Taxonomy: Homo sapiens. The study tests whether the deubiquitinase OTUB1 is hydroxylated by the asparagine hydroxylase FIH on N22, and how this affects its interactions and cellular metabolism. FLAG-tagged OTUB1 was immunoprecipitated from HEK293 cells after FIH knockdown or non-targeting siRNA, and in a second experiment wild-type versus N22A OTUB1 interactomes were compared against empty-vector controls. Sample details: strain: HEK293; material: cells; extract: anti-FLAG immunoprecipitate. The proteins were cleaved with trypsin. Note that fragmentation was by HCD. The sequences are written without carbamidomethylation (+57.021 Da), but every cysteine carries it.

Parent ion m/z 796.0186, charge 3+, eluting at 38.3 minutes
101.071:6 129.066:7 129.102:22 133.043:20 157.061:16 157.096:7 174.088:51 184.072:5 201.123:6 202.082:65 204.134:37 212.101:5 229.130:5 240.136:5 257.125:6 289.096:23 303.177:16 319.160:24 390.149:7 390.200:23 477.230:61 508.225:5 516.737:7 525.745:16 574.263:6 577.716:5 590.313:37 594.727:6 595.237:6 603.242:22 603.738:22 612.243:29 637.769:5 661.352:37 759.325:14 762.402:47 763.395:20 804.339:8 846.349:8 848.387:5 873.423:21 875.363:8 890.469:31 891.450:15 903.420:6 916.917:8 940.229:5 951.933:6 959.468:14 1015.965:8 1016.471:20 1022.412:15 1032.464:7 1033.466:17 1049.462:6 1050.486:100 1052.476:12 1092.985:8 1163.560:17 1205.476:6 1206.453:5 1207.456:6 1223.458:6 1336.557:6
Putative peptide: NSSEEKEAM(+15.99)NSICQTALSADGK
Chance of being right: 0.99
Other contenders: nothing close
Mods: oxidation on M9
Monoisotopic mass: 2385.0424 Da
Protein match: ORC ubiquitin ligase 1 (OBI1, Q5W0B1)
Taxon: Homo sapiens
Interpreted peaks: 101.071 -> immonium Q, 129.102 -> y1-H2O, 133.043 -> immonium C(cam), 174.088 -> a2, 184.072 -> b2-H2O, 201.123 -> internal SI, 202.082 -> b2, 204.134 -> y2, 289.096 -> internal CQ, 319.160 -> y3, 390.200 -> y4, 477.230 -> y5, 516.737 -> y10-H2O²⁺, 525.745 -> y10²⁺, 590.313 -> y6, 603.242 -> b11-H2O²⁺, 603.738 -> b11-NH3²⁺, 612.243 -> b11²⁺, 661.352 -> y7, 762.402 -> y8, 804.339 -> b7, 873.423 -> y9-NH3, 875.363 -> b8, 890.469 -> y9, 1022.412 -> b9, 1032.464 -> y10-H2O, 1033.466 -> y10-NH3, 1049.462 -> y19²⁺, 1050.486 -> y10, 1092.985 -> y20²⁺, 1163.560 -> y11, 1205.476 -> b11-H2O, 1206.453 -> b11-NH3, 1207.456 -> b11-NH3 isotope, 1336.557 -> b12